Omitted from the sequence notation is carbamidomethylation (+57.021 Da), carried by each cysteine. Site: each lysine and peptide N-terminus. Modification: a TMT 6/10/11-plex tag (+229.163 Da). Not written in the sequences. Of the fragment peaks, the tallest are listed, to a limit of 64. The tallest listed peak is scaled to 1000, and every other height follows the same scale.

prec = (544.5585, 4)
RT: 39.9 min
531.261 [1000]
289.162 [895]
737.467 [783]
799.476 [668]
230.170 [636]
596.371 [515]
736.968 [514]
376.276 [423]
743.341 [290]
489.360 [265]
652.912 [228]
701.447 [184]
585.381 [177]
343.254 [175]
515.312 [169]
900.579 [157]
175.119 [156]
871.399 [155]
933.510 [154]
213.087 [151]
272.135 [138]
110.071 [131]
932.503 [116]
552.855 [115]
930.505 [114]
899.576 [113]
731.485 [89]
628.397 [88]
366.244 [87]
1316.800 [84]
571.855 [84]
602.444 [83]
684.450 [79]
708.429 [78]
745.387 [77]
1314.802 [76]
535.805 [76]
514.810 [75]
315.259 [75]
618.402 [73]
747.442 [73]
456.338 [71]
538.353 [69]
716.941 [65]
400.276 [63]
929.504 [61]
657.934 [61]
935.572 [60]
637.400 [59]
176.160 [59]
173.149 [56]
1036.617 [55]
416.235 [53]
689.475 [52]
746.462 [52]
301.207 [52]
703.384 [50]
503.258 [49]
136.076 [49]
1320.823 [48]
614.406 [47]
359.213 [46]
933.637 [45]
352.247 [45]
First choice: EGDPDQLSKEELK - near certain, 99%
Chemical formula: C86[13C]12H162N19[15N]3O32; Theoretical neutral mass: 2174.2039 Da; Share of listed intensity explained: 37%; Protein: Protein S100-G (S100g, P97816); Neutral mass: 2174.205 Da; Order taken from the database: P4-D5
Fragment annotation: cleaved tag 230.170 | b1+ 359.213 | y1+ 376.276 | b2+ 416.235 | y2+ 489.360 | b3+ 531.261 | y5++ 552.855 | y6++ 596.371 | y3+ 618.402 | y7++ 652.912 | internal SKEE 703.384 | y8-NH3++ 708.429 | y8++ 716.941 | b5+ 743.341 | y4+ 747.442 | b6+ 871.399
Probable co-eluting peptide: LLEVDNR [z=2] - y1+ 175.119 | y2+ 289.162 | b2+ 456.338 | y4+ 503.258 | b3+ 585.381 | b4+ 684.450 | y6+ 745.387 | b5+ 799.476

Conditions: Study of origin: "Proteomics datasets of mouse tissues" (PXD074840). Species: Mus musculus. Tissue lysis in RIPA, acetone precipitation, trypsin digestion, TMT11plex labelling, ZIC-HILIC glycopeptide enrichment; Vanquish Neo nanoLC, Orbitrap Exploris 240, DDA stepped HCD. Experimental condition: strain: C57BL/6N; sex: male and female mixed in TMT set. Protease for the digest: trypsin. Instrument: Orbitrap Exploris 240, HCD.